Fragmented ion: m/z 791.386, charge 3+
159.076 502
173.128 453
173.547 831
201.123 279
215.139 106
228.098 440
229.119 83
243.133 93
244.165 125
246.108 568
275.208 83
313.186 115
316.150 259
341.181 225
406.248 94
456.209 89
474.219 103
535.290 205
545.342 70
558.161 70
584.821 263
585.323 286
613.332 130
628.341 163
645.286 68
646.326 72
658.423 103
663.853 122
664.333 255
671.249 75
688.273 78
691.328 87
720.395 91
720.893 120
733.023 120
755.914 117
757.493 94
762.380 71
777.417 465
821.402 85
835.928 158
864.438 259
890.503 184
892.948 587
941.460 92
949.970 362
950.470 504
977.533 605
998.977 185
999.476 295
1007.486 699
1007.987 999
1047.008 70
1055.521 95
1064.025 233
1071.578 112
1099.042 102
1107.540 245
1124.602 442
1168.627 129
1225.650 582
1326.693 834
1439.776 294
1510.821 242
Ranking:
1) SASLDNGGC[+57.0215]ALTTFSILEEMKK (99%)
Formula: C100H166N26O36S2
Calculated monoisotopic mass: 2371.1399 Da
Bond coverage: 20 of 21
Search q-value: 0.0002
From protein: Sterol O-acyltransferase 1 (Soat1, Q61263)
Residues: 74-95
Taxon: Mus musculus
Measured neutral mass: 2371.136 Da
Residues whose order the peaks leave open: none
Interpreted peaks: b(2) 159.076, int SL-CO 173.128, int SL 201.123, int LT 215.139, b(3)-H2O 228.098, int LD 229.119, int LE 243.133, b(3) 246.108, y(2) 275.208, int SLD 316.150, b(4)-H2O 341.181, y(3) 406.248, b(5)-H2O 456.209, b(5) 474.219, y(4) 535.290, y(10)^2+ 613.332, b(7) 645.286, y(5)-H2O 646.326, y(11)^2+ 663.853, y(5) 664.333, y(12)^2+ 720.395, y(12)^2+ M+1 720.893, y(13)^2+ 755.914, y(21)^3+ 762.380, y(6) 777.417, y(14)^2+ 835.928, y(15)^2+ 864.438, y(7) 890.503, y(16)^2+ 892.948, y(17)-NH3^2+ 941.460, y(17)^2+ 949.970, y(17)^2+ M+1 950.470, y(8) 977.533, y(18)-NH3^2+ 998.977, y(18)-NH3^2+ M+1 999.476, y(18)^2+ 1007.486, y(18)^2+ M+1 1007.987, y(19)-NH3^2+ 1055.521, y(19)^2+ 1064.025, y(20)^2+ 1107.540, y(9) 1124.602, y(10) 1225.650, y(11) 1326.693, y(12) 1439.776, y(13) 1510.821

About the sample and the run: Sampled organism(s): Mus musculus. Sample conditions: material: macrophage protein extract; treatment: LPS stimulation overnight; dose: 500 ng/ml LPS; extract: immunoprecipitation with biotinylated monoclonal antibody. The sample was digested using trypsin. Fragmentation: HCD; instrument: Orbitrap Fusion Lumos.